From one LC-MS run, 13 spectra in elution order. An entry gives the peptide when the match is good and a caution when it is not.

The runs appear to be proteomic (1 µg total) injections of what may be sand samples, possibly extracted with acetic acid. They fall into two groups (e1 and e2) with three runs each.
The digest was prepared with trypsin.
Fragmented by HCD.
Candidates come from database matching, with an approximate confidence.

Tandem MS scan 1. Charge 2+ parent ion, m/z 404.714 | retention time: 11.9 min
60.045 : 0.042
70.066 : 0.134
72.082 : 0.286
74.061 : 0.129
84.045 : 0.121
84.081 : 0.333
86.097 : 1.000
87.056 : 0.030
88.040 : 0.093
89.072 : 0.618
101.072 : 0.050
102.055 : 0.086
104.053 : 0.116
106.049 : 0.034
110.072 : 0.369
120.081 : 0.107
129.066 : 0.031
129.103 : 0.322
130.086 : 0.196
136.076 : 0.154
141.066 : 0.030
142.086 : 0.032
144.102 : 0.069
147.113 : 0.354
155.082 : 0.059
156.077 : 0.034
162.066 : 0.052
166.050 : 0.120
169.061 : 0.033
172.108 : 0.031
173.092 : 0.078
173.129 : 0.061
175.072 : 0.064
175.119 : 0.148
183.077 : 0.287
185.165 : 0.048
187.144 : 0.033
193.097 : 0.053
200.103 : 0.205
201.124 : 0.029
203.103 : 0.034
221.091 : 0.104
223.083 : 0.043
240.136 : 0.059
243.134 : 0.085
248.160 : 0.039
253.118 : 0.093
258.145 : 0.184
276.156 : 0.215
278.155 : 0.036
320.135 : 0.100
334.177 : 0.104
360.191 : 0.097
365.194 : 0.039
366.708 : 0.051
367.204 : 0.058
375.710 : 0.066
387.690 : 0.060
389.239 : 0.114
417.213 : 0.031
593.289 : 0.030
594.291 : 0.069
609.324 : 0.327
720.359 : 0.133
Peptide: AQGYLEK
Match confidence: 98%
Competing matches: none close
Ions assigned: immonium L/I (86.097); y1 (147.113); immonium K-NH3 (84.081); y5 (609.324); y1-H2O (129.103); b2-NH3 (183.077); y2 (276.156); b2 (200.103); y1-NH3 (130.086); y2-H2O (258.145); immonium Y (136.076); y6-NH3 (720.359); immonium E-H2O (84.045); y3 (389.239); internal-GY (221.091); internal-GYL (334.177); y6-H2O^2+ (360.191); immonium E (102.055); internal-LE (243.134); internal-GY-CO (193.097); immonium Q (101.072); a2 (172.108)

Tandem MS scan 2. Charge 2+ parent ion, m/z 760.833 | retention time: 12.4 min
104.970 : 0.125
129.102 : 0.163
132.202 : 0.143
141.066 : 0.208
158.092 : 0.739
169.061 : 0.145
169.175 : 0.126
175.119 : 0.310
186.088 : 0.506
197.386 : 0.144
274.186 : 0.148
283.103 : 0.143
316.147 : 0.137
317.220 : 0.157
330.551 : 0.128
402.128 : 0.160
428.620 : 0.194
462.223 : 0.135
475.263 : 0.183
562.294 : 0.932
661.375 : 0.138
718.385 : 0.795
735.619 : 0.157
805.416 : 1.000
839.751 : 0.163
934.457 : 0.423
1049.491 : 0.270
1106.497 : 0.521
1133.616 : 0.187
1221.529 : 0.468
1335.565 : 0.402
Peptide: NANDGDESGVSSNVR
Match confidence: 99%
Competing matches: none close
Ions assigned: y8 (805.416); y5 (562.294); y7 (718.385); a2 (158.092); y11 (1106.497); b2 (186.088); y12 (1221.529); y9 (934.457); y13 (1335.565); y1 (175.119); y10 (1049.491); y4 (475.263); internal-NDGD (402.128); y2 (274.186); b2-NH3 (169.061); b3-NH3 (283.103); y6 (661.375)

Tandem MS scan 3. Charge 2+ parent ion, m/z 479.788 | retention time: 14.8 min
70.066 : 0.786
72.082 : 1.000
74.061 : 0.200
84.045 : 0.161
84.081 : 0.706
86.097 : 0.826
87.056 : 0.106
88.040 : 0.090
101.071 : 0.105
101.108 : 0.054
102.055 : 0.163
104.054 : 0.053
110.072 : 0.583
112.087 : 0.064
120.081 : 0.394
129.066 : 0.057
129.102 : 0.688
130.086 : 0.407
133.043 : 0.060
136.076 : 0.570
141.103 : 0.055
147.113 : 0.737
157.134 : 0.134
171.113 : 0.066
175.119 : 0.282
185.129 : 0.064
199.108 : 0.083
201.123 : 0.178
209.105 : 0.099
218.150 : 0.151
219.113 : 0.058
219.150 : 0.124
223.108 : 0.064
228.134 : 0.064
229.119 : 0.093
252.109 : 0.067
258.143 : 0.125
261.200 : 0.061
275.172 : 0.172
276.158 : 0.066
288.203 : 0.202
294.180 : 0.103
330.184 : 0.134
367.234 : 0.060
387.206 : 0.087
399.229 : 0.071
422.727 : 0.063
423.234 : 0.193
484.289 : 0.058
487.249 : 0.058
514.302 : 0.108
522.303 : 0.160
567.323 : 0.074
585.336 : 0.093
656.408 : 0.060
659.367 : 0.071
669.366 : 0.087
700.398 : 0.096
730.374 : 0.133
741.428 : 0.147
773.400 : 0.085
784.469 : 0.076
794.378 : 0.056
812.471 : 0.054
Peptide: RDVLTVGAK
Match confidence: 99%
Competing matches: none close
Ions assigned: immonium V (72.082); immonium L/I (86.097); y1 (147.113); immonium K-NH3 (84.081); y1-H2O (129.102); y1-NH3 (130.086); immonium T (74.061); y2-NH3 (201.123); y3 (275.172); y2 (218.150); b7 (741.428); y3-NH3 (258.143); b5 (585.336); immonium D (88.040); a8 (784.469); b5-H2O (567.323); immonium R-NH3 (112.087); internal-VGA (228.134); b4 (484.289); b8 (812.471); immonium K (101.108)

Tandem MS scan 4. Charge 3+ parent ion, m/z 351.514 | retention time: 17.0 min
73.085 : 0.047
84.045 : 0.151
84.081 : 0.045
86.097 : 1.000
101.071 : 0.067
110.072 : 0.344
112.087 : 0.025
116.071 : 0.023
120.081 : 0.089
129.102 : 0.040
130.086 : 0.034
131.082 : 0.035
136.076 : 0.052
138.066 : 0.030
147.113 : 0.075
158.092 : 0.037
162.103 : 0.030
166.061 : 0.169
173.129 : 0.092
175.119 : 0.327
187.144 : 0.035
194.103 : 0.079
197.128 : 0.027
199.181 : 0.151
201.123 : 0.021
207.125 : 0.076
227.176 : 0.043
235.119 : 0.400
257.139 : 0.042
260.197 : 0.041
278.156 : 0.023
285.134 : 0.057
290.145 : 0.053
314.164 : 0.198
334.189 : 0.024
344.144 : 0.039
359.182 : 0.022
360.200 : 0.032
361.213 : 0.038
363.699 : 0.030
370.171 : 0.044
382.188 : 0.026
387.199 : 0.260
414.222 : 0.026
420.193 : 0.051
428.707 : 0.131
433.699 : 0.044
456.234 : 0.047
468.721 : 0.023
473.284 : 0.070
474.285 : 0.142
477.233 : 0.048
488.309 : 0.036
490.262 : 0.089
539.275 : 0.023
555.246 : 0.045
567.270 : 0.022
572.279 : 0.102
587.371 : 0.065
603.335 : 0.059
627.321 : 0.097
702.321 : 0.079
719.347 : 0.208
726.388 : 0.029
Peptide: VPHFGQPDR
Match confidence: 99%
Competing matches: none close
Ions assigned: immonium H (110.072); y1 (175.119); y3 (387.199); y6 (719.347); immonium Q-NH3 (84.045); y7^2+ (428.707); y5 (572.279); immonium F (120.081); y3^2+ (194.103); y6-NH3 (702.321); immonium Q (101.071); y2 (290.145); y7-NH3^2+ (420.193); y8^2+ (477.233); y3-NH3 (370.171); y1-NH3 (158.092); b2 (197.128); internal-PHF (382.188); immonium R-NH3 (112.087); b3 (334.189); y8-NH3^2+ (468.721); internal-PHFGQ (567.270)

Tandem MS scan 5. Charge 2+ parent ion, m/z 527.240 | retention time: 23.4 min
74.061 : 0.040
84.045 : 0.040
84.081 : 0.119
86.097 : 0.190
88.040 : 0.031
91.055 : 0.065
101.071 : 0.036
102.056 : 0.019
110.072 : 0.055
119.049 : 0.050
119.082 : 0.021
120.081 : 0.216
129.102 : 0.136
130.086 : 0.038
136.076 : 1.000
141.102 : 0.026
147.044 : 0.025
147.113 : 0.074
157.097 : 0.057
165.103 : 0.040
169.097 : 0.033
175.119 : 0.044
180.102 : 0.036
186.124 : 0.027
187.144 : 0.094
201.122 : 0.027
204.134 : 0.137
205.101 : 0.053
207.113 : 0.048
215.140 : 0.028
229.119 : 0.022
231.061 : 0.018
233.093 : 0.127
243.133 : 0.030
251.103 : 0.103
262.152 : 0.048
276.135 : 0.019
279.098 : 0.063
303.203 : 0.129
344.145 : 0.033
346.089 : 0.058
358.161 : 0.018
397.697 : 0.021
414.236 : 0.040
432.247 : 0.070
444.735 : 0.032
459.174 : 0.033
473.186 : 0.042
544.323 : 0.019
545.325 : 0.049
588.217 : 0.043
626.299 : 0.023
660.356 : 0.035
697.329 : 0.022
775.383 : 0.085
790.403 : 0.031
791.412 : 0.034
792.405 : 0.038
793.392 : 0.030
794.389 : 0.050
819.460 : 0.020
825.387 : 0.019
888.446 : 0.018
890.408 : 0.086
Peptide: YDDDIEVGK
Match confidence: 99%
Competing matches: none close
Ions assigned: immonium Y (136.076); immonium L/I (86.097); y2 (204.134); y1-H2O (129.102); y3 (303.203); immonium K-NH3 (84.081); a2 (251.103); y8 (890.408); y7 (775.383); y1 (147.113); y4 (432.247); b2 (279.098); internal-DDD (346.089); internal-VG (157.097); y5 (545.325); internal-DDIE (473.186); immonium E-H2O (84.045); y4-H2O (414.236); y1-NH3 (130.086); y6 (660.356); internal-DDI (344.145); internal-DDDI (459.174); immonium D (88.040); internal-IE (243.133); internal-IE-CO (215.140); y2-H2O (186.124); internal-DI-CO (201.122); internal-DI (229.119); immonium E (102.056); internal-DIE (358.161); internal-DD (231.061)

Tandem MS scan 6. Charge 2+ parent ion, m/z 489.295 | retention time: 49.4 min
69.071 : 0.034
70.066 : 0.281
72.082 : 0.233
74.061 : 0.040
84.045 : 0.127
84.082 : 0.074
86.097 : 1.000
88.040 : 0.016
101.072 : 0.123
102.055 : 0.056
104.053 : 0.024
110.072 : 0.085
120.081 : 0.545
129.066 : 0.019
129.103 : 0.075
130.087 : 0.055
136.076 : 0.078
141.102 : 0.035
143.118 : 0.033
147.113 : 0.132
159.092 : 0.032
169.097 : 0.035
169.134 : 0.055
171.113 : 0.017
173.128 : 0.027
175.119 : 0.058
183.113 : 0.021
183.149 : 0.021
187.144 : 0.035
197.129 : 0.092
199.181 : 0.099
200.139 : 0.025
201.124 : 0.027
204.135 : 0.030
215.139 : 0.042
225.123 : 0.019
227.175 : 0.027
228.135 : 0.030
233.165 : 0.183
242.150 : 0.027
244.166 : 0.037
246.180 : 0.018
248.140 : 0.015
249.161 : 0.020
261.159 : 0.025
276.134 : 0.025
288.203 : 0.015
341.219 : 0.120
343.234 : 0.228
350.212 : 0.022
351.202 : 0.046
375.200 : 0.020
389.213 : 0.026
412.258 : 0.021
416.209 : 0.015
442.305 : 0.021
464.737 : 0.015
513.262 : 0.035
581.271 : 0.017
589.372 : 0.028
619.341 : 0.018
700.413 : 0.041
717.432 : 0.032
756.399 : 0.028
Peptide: FLQFVPVK
Match confidence: 99%
Competing matches: none close
Ions assigned: immonium L/I (86.097); immonium F (120.081); immonium P (70.066); immonium V (72.082); y3 (343.234); a2 (233.165); y1 (147.113); immonium Q-NH3 (84.045); immonium Q (101.072); internal-VP (197.129); y1-H2O (129.103); immonium K-NH3 (84.082); y1-NH3 (130.087); internal-VP-CO (169.134); y6-NH3 (700.413); y6 (717.432); y5 (589.372); internal-LQ (242.150); b3 (389.213); internal-QF (276.134); b2 (261.159); y4 (442.305); y2 (246.180); internal-QF-CO (248.140)

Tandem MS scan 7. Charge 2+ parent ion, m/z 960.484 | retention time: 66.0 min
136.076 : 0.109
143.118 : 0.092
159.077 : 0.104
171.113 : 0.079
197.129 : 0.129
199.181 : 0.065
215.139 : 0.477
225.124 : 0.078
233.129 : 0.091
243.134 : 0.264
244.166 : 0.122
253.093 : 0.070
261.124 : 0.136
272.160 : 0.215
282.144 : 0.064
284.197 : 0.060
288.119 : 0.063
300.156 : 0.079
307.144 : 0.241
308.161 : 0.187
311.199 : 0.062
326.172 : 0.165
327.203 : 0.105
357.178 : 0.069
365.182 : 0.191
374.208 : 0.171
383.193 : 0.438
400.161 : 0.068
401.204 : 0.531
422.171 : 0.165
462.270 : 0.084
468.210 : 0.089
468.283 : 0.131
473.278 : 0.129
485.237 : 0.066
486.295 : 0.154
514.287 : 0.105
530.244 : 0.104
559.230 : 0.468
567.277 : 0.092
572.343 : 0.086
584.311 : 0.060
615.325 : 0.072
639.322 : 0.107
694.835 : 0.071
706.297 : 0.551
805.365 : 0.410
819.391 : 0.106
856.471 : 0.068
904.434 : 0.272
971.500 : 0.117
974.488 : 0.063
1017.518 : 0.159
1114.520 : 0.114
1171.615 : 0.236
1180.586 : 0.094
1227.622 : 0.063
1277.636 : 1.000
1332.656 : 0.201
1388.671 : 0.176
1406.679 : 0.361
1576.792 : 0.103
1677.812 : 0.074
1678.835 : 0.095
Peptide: EITGIEPYLVVFHDC[Carbamidomethyl]K
Match confidence: 99%
Competing matches: none close
Ions assigned: y10 (1277.636); y5 (706.297); b4 (401.204); a2 (215.139); y4 (559.230); b4-H2O (383.193); y6 (805.365); y11 (1406.679); y7 (904.434); b2 (243.134); y2 (307.144); internal-ITG (272.160); y11-H2O (1388.671); internal-PYL (374.208); b3-H2O (326.172); y3 (422.171); y8 (1017.518); a5 (486.295); internal-PY (261.124); internal-PYLV (473.278); immonium Y (136.076); y10^2+ (639.322); b5 (514.287); internal-TG (159.077); y13 (1576.792); y9 (1180.586); internal-GI-CO (143.118); internal-PY-CO (233.129); internal-PYLVV (572.343); internal-GI (171.113); internal-GIE (300.156); b2-H2O (225.124); y11-H2O^2+ (694.835); internal-HD (253.093); internal-FHD (400.161); internal-GIE-H2O (282.144)

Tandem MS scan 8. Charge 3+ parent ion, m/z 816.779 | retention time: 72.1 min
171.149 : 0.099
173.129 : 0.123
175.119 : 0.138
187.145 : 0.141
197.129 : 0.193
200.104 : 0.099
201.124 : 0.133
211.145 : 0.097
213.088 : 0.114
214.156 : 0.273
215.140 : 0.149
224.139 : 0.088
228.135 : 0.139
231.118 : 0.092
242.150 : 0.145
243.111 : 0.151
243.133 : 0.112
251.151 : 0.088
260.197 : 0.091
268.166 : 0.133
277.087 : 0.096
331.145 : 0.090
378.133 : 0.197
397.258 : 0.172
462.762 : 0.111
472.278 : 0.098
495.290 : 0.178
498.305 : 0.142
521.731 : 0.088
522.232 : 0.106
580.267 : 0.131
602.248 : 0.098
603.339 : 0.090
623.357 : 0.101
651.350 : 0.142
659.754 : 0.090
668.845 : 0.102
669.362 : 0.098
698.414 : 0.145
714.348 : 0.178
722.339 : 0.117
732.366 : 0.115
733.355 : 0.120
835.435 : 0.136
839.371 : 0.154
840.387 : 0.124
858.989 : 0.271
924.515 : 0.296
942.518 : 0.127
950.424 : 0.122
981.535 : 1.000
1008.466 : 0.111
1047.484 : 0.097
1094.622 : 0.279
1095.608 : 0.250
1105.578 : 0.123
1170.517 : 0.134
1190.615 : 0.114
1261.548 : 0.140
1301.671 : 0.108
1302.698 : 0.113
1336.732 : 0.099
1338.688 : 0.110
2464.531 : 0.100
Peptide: QITEM[Oxidation]LPGILNQLGPESLTHLK
Match confidence: 90%
Competing matches: none close
Ions assigned: y9 (981.535); y8 (924.515); y10 (1094.622); a2 (214.156); y16^2+ (858.989); internal-TEM[Oxidation] (378.133); internal-PGILN (495.290); b6-H2O (714.348); y3 (397.258); y6 (698.414); b2 (242.150); y4 (498.305); internal-LPG (268.166); b6 (732.366); y8^2+ (462.762); internal-PGILNQ (623.357); y12 (1336.732); b5-NH3 (602.248); y2 (260.197); b2-H2O (224.139)

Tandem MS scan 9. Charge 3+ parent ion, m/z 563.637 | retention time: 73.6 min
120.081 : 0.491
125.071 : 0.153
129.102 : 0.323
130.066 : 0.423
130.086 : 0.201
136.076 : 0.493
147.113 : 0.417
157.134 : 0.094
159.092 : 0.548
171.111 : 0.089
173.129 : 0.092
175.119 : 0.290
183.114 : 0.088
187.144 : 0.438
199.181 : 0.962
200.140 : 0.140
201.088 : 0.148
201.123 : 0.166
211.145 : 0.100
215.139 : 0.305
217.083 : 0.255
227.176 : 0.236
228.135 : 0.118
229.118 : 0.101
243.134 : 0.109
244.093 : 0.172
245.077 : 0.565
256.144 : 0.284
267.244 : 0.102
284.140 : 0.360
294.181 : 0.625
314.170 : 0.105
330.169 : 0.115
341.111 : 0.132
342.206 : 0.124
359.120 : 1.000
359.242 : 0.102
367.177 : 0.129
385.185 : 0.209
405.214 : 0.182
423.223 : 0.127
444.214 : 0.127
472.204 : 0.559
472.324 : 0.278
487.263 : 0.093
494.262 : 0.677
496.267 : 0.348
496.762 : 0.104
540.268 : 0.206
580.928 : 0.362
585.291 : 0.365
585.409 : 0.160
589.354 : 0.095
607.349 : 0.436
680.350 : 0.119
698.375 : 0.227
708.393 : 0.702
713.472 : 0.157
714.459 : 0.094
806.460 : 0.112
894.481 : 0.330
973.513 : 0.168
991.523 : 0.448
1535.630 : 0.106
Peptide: LIDENLPWTIAEFK
Match confidence: 99%
Competing matches: none close
Ions assigned: internal-DEN (359.120); a2 (199.181); y6 (708.393); y4 (494.262); y2 (294.181); internal-DE (245.077); internal-IDEN (472.204); immonium W (159.092); immonium F (120.081); y8 (991.523); internal-TI-CO (187.144); y5 (607.349); y1 (147.113); b5 (585.291); internal-PW (284.140); y8^2+ (496.267); y7 (894.481); y1-H2O (129.102); internal-TI (215.139); internal-PW-CO (256.144); internal-DE-CO (217.083); b2 (227.176); b6 (698.375); internal-PWT (385.185); y1-NH3 (130.086); y3-H2O (405.214); internal-EN (244.093); y8-H2O (973.513); internal-ID-CO (201.123); internal-AE (201.088); internal-NL-CO (200.140); internal-DEN-H2O (341.111); internal-PWT-H2O (367.177); y3 (423.223); b3 (342.206); b6-H2O (680.350); internal-NL (228.135); internal-IAE (314.170); internal-ID (229.118); internal-LP (211.145); y8-H2O^2+ (487.263)

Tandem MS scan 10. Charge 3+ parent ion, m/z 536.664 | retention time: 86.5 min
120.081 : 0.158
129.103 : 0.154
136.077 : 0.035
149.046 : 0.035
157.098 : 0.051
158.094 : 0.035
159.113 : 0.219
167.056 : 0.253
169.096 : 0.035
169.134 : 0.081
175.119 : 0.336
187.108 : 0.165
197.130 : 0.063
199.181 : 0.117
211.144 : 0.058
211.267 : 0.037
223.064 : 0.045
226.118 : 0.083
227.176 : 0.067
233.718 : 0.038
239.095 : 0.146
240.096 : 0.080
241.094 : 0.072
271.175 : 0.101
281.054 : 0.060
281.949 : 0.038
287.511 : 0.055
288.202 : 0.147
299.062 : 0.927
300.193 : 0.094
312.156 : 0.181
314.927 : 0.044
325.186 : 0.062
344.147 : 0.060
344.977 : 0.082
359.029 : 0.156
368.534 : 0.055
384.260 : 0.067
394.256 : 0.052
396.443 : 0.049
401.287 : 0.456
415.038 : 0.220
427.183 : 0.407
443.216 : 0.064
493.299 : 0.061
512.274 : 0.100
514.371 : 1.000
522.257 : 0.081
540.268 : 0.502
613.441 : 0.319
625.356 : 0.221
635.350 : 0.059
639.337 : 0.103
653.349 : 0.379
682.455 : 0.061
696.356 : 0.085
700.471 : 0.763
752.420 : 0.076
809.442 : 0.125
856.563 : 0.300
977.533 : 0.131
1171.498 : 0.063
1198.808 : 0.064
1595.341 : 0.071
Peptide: IPVDDIVGVSVLLLR
Match confidence: 99%
Competing matches: none close
Ions assigned: y4 (514.371); y6 (700.471); b5 (540.268); y3 (401.287); internal-PVDD (427.183); b6 (653.349); y1 (175.119); y5 (613.441); y8 (856.563); a6 (625.356); internal-VS-CO (159.113); internal-PVD (312.156); internal-VS (187.108); internal-VG-CO (129.103); y2 (288.202); b10-H2O (977.533); b8 (809.442); internal-LL-CO (199.181); internal-PVDDIV (639.337); y2-NH3 (271.175); a5 (512.274); internal-SVL (300.193); internal-PV-CO (169.134); b5-H2O (522.257); b7 (752.420); internal-LL (227.176); y3-NH3 (384.260); internal-VDDI (443.216); internal-PV (197.130); y6-H2O (682.455); internal-DDI (344.147); b2 (211.144); internal-VG (157.098); y1-NH3 (158.094); internal-VS-H2O (169.096)

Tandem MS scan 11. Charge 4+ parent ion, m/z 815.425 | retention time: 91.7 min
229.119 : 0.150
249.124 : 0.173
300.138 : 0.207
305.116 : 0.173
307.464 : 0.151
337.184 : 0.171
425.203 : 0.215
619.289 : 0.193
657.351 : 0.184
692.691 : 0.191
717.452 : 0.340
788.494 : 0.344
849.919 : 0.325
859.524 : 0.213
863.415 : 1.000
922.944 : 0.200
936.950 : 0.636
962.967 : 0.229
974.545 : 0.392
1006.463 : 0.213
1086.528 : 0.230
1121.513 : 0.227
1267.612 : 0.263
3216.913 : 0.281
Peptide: VNLIGEHIDYHDYGVFPMAIDAATTILAAK
Match confidence: 60%
Competing matches: none close
Ions assigned: b15^2+ (863.415); b16^2+ (936.950); y10 (974.545); y8 (788.494); y7 (717.452); y9 (859.524); internal-PMA (300.138); internal-ID (229.119)

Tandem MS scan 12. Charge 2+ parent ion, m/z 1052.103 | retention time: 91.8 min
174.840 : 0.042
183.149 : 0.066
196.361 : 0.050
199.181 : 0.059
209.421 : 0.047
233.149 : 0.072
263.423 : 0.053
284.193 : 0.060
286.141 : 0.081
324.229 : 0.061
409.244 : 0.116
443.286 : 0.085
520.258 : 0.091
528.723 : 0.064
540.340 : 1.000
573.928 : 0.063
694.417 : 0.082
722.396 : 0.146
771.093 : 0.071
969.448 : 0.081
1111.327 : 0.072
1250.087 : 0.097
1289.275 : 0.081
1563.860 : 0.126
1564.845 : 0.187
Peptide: IQFPHVADLLTSIQPPLTL
Match confidence: 60%
Competing matches: none close
Ions assigned: y5 (540.340); b6 (722.396); b14 (1563.860); internal-PPLT (409.244); y4 (443.286); internal-VAD (286.141); y2 (233.149)

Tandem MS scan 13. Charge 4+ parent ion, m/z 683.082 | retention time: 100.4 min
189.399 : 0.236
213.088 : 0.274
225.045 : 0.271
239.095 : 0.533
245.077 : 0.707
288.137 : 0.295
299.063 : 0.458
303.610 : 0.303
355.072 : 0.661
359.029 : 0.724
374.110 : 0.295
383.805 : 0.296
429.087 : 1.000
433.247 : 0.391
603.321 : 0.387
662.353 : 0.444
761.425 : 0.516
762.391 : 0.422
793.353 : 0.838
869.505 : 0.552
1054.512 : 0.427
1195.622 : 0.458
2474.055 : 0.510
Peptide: EDVDEESIHC[Carbamidomethyl]GLQLIETVGVMLDK
Match confidence: 60%
Competing matches: none close
Ions assigned: b2 (245.077); y7 (761.425); y6 (662.353)